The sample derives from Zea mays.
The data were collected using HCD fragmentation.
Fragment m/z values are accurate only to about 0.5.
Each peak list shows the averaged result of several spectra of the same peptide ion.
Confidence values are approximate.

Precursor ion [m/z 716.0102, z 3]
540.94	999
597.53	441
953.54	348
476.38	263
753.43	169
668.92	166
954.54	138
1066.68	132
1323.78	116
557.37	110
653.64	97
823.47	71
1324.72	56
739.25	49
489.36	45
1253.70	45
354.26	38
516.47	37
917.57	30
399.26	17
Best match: RTPDSHEAGELLSTYEGQR [90%]
Modified residues: none | Theoretical neutral mass: 2145.0087 Da
Annotation: b10^2 540.94 | b11^2 597.53 | y8 953.54 | b9^2 476.38 | y6 753.43 | y8 isotope 954.54 | y9 1066.68 | y12 1323.78 | b5 557.37 | y12-H2O^2 or b12^2 653.64 | y12 isotope 1324.72 | y4 489.36